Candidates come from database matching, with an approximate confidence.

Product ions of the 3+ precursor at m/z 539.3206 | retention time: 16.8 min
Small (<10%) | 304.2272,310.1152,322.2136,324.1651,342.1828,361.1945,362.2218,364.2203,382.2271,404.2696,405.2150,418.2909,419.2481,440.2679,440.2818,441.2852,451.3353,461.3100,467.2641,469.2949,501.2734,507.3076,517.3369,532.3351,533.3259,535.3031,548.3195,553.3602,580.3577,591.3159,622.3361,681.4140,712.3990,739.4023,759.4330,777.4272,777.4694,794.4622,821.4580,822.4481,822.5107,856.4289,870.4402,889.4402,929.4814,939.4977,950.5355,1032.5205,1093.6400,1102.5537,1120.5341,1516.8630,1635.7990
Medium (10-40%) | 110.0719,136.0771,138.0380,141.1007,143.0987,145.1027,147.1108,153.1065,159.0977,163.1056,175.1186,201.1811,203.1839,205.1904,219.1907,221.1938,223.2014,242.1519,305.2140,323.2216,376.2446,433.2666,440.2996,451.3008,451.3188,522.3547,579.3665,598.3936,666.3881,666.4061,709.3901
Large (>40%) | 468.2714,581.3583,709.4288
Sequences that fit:
  [iTRAQ8plex]-YLQLQSGAK[iTRAQ8plex] (confidence 99%)
Calculated mass: 1614.9555 Da | Share of listed intensity explained: 37% | Backbone bonds with an ion: 8 of 8 | Observed mass: 1614.940 Da
Peak identities: 451.32 = y1; 522.35 = y2; 579.37 = y3; 666.41 = y4; 794.46 = y5; 468.27 = b1; 581.36 = b2; 709.43 = b3; 822.51 = b4; 777.43 = y5-NH3; 440.28 = a1; 553.36 = a2; 681.41 = a3; 533.33 = p-H2O^3; 136.08 = immonium Y; 305.21 = tag ion

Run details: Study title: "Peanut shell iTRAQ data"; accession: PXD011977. The sample analysed here came from Arachis hypogaea. Experimental condition: run type: fraction series; material: shell; extract: high-pH reversed-phase peptide fraction; itraq channels: mixed treatment conditions. Proteins were digested with trypsin. Spectra were acquired on TripleTOF 5600.